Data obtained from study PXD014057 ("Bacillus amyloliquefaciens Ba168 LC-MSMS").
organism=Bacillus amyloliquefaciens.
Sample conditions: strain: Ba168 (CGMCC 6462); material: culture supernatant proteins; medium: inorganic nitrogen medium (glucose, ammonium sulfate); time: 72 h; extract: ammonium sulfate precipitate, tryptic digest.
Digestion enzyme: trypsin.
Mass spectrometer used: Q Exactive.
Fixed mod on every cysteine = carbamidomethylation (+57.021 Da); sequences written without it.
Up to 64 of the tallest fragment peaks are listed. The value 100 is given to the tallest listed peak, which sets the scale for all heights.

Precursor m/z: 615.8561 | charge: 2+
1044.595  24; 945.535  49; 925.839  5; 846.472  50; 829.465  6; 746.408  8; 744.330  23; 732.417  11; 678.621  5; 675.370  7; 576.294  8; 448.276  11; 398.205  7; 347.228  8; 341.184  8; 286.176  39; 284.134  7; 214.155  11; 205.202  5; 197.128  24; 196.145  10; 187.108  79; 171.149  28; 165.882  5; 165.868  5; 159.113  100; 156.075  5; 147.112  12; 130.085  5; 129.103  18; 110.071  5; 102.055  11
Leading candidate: SVVVNGNITSIK - very strong
Mods: none | Molecular formula: C53H95N15O18 | Monoisotopic mass: 1229.6980 Da | Error: -0.2 ppm | Share of listed intensity explained: 68% | Bonds covered: 7 of 11 | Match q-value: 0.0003 | Observed mass: 1229.698 Da
Fragment matches: {"129.103": "y1-H2O", "130.085": "y1-NH3", "147.112": "y1", "159.113": "a2", "187.108": "b2", "286.176": "b3", "347.228": "y3", "448.276": "y4", "732.417": "y7", "846.472": "y8", "945.535": "y9", "1044.595": "y10"}